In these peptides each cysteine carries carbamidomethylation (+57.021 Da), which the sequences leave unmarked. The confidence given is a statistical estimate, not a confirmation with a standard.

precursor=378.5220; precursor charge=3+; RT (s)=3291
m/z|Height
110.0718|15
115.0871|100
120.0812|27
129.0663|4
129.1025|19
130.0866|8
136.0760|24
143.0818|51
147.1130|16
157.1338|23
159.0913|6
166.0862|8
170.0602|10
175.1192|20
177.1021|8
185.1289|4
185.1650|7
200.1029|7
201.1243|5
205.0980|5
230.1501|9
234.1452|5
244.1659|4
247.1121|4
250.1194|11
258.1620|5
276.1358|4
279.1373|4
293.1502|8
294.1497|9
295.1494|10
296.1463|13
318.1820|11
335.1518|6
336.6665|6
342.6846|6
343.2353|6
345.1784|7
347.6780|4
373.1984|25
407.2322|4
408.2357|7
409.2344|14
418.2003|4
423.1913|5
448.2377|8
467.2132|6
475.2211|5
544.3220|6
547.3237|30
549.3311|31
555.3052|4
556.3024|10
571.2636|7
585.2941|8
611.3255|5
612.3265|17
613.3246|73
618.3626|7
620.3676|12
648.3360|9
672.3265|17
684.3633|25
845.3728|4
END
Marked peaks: 110.0718 = Imm-H, 136.0760 = Imm-Y, 157.1338 = a2, 175.1192 = y1, 185.1289 = b2, 279.1373 = y6^3, 293.1502 = y4^2, 335.1518 = y2, 336.6665 = y5^2, 418.2003 = y6^2, 448.2377 = y3, 475.2211 = y7^2, 585.2941 = y4, 672.3265 = y5
Candidate: ALNYSHLCR, 99%
Modified residues: only the fixed ones
Formula: C48H76N16O14S
Calculated mass: 1132.5448 Da
Precursor error: -0.5 ppm
Matched intensity: 18%
Bonds covered: 7 of 8
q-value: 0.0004
Precursor neutral mass: 1132.544 Da
Order not shown by the fragments: A1-L2

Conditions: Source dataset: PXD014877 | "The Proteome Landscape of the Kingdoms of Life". Experimental condition: organism: Gallus gallus; fraction: high-pH fraction 7. The proteins were cleaved with trypsin. Instrument used: Q Exactive. Fragmentation used: HCD.